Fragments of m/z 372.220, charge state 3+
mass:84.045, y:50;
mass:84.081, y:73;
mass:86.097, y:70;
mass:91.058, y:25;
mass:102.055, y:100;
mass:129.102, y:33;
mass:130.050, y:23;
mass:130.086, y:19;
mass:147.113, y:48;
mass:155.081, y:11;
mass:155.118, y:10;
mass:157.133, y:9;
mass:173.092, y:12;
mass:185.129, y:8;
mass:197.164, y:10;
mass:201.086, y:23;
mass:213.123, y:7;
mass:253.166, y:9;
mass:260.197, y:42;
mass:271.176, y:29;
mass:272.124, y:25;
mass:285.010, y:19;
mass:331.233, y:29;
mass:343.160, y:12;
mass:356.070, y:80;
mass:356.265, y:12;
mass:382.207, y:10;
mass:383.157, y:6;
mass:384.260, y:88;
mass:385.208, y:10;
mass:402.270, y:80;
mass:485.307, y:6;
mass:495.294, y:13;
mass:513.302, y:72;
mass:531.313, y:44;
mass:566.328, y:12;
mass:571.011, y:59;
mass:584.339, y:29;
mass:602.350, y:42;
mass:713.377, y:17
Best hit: KAALEAEAALK 0.99
Modified residues: none
Molecular formula: C49H87N13O16
Matched intensity: 80%
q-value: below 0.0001
Protein match: Hyaluronan/mRNA-binding protein domain-containing protein (SMACR_05296, A0A8S8ZNC7)
Residues: 190-200
Neutral mass: 1113.638 Da
Residues the ladder does not order: K1-A3
Annotation:
mass:84.045, y:50, label:imm(E-H2O);
mass:84.081, y:73, label:imm(K-NH3);
mass:86.097, y:70, label:imm(L/I);
mass:91.058, y:25, label:n/a;
mass:102.055, y:100, label:imm(E);
mass:129.102, y:33, label:y1-H2O;
mass:130.050, y:23, label:n/a;
mass:130.086, y:19, label:y1-NH3;
mass:147.113, y:48, label:y1;
mass:155.081, y:11, label:n/a;
mass:155.118, y:10, label:n/a;
mass:157.133, y:9, label:int. AL-CO;
mass:173.092, y:12, label:int. EA-CO;
mass:185.129, y:8, label:int. AL;
mass:197.164, y:10, label:n/a;
mass:201.086, y:23, label:int. EA;
mass:213.123, y:7, label:n/a;
mass:253.166, y:9, label:b3-H2O;
mass:260.197, y:42, label:y2;
mass:271.176, y:29, label:b3;
mass:272.124, y:25, label:int. AEA;
mass:285.010, y:19, label:n/a;
mass:331.233, y:29, label:y3;
mass:343.160, y:12, label:int. AEAA;
mass:356.070, y:80, label:n/a;
mass:356.265, y:12, label:a4;
mass:382.207, y:10, label:n/a;
mass:383.157, y:6, label:n/a;
mass:384.260, y:88, label:b4;
mass:385.208, y:10, label:int. AALE;
mass:402.270, y:80, label:y4;
mass:485.307, y:6, label:a5;
mass:495.294, y:13, label:b5-H2O;
mass:513.302, y:72, label:b5;
mass:531.313, y:44, label:y5;
mass:566.328, y:12, label:b6-H2O;
mass:571.011, y:59, label:n/a;
mass:584.339, y:29, label:b6;
mass:602.350, y:42, label:y6;
mass:713.377, y:17, label:b7

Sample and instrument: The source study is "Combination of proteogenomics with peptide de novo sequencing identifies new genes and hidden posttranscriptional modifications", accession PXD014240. The material is from Sordaria macrospora. The sample: strain: R19027 (wild type); genotype: wild type; genome: PRJNA391581; material: mycelium; time: 7 days; medium: BMM liquid medium; method: trypsin digestion, pH 8. Peptides were produced with trypsin as the protease.